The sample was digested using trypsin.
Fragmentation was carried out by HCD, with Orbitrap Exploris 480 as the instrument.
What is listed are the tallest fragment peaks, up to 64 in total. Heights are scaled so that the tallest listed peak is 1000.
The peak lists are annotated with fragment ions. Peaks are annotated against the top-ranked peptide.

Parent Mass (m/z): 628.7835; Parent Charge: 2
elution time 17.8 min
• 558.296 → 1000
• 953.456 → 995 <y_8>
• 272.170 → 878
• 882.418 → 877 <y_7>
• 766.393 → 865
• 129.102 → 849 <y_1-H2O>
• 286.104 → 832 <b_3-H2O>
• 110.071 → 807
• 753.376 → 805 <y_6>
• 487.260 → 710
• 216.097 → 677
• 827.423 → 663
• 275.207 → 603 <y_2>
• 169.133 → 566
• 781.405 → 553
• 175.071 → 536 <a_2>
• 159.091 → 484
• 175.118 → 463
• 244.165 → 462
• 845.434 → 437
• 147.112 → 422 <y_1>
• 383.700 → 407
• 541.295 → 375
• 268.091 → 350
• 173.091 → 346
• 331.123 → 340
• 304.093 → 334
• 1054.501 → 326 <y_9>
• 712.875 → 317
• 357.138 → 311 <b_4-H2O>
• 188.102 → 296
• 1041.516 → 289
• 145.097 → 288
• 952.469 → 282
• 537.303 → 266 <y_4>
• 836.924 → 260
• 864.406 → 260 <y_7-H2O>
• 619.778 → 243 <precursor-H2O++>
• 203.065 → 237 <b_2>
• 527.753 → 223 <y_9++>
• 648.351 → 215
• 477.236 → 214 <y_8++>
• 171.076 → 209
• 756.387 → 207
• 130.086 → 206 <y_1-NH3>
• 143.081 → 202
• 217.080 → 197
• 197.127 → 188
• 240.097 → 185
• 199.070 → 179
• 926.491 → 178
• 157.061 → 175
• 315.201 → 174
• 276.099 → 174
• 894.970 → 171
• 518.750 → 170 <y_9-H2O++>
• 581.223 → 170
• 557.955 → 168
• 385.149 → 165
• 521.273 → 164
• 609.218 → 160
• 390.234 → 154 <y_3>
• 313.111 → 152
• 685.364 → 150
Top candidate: N(+0.98)STAESEFDKK
Match confidence: 98%
Modified residues: deamidation on N1 | Formula: C52H81N13O23 | Bonds covered: 8 of 10 | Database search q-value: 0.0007 | Measured neutral mass: 1255.552 Da | Residues the ladder does not order: N1-S2, S6-E7